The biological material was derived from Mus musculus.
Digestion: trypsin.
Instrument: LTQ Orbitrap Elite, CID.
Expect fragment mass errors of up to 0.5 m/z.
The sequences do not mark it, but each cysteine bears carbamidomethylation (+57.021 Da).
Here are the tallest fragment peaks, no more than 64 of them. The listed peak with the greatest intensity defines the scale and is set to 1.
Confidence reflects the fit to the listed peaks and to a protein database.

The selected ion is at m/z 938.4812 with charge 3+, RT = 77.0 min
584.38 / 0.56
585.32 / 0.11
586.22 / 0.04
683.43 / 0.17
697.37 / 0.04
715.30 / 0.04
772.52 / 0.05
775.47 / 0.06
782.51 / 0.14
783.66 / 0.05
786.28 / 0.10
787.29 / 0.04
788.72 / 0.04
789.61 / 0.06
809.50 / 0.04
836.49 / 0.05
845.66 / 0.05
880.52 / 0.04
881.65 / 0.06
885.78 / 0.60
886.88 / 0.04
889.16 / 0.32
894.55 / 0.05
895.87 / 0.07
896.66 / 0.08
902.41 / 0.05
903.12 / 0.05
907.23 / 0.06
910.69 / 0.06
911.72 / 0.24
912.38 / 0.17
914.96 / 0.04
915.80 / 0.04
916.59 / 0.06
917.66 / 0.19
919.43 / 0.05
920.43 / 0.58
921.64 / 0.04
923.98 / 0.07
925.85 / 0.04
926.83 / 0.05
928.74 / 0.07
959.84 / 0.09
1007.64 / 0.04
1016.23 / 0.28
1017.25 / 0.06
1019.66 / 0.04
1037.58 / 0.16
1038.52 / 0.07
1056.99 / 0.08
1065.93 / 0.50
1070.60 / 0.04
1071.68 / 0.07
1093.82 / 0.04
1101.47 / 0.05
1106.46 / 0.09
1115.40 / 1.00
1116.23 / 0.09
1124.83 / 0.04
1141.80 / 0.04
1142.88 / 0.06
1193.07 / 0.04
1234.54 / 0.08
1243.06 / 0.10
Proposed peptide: HGLSDPSEITPPIQAQ(+0.98)DMIVVPSAPGR
Chance of being right: 50%
Also possible: HGLSDPSEITPPIQ(+0.98)AQDMIVVPSAPGR (25%)
Fragment annotation, taking the likeliest candidate:
584.38 / 0.56 <y6>
585.32 / 0.11 <y6 isotope>
586.22 / 0.04 <n/a>
683.43 / 0.17 <y7>
697.37 / 0.04 <n/a>
715.30 / 0.04 <n/a>
772.52 / 0.05 <b15++>
775.47 / 0.06 <n/a>
782.51 / 0.14 <y8>
783.66 / 0.05 <y8 isotope>
786.28 / 0.10 <n/a>
787.29 / 0.04 <n/a>
788.72 / 0.04 <n/a>
789.61 / 0.06 <n/a>
809.50 / 0.04 <n/a>
836.49 / 0.05 <n/a>
845.66 / 0.05 <n/a>
880.52 / 0.04 <n/a>
881.65 / 0.06 <n/a>
885.78 / 0.60 <n/a>
886.88 / 0.04 <n/a>
889.16 / 0.32 <y17++>
894.55 / 0.05 <b17++>
895.87 / 0.07 <n/a>
896.66 / 0.08 <n/a>
902.41 / 0.05 <n/a>
903.12 / 0.05 <n/a>
907.23 / 0.06 <n/a>
910.69 / 0.06 <n/a>
911.72 / 0.24 <n/a>
912.38 / 0.17 <n/a>
914.96 / 0.04 <n/a>
915.80 / 0.04 <n/a>
916.59 / 0.06 <n/a>
917.66 / 0.19 <n/a>
919.43 / 0.05 <n/a>
920.43 / 0.58 <n/a>
921.64 / 0.04 <n/a>
923.98 / 0.07 <n/a>
925.85 / 0.04 <n/a>
926.83 / 0.05 <n/a>
928.74 / 0.07 <n/a>
959.84 / 0.09 <b18++>
1007.64 / 0.04 <n/a>
1016.23 / 0.28 <n/a>
1017.25 / 0.06 <n/a>
1019.66 / 0.04 <n/a>
1037.58 / 0.16 <b10>
1038.52 / 0.07 <b10 isotope>
1056.99 / 0.08 <b20-H2O++>
1065.93 / 0.50 <b20++>
1070.60 / 0.04 <n/a>
1071.68 / 0.07 <n/a>
1093.82 / 0.04 <n/a>
1101.47 / 0.05 <n/a>
1106.46 / 0.09 <n/a>
1115.40 / 1.00 <b21++>
1116.23 / 0.09 <n/a>
1124.83 / 0.04 <n/a>
1141.80 / 0.04 <y11>
1142.88 / 0.06 <n/a>
1193.07 / 0.04 <n/a>
1234.54 / 0.08 <n/a>
1243.06 / 0.10 <b24++>